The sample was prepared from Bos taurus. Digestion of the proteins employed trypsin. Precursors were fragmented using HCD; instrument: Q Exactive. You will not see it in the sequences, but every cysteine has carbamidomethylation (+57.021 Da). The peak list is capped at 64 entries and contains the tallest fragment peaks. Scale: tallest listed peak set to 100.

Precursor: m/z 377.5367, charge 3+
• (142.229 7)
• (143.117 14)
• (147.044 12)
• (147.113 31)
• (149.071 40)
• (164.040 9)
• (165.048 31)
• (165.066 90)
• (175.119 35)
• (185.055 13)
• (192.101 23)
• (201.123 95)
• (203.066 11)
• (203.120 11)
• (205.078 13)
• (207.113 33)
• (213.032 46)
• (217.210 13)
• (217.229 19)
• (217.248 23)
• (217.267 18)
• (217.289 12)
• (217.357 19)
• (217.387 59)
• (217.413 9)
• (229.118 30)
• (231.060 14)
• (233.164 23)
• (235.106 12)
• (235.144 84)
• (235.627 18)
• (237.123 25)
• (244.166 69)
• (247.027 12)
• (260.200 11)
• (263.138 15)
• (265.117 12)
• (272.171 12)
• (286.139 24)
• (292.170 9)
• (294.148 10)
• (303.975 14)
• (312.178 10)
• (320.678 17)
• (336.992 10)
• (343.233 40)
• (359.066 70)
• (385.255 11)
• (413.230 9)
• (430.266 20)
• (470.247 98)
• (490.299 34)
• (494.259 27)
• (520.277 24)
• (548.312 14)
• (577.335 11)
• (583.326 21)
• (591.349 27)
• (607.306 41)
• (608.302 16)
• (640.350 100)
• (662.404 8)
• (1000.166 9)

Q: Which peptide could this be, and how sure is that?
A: YVDLGLGTHR
Posterior probability: 0.99

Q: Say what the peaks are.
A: 175.119 y1; 207.113 y3^2; 235.144 a2; 235.627 y4^2; 263.138 b2; 286.139 int DLG; 292.170 y5^2; 312.178 y2; 320.678 y6^2; 413.230 y3; 470.247 y4; 583.326 y5; 640.350 y6

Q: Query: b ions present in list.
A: b2.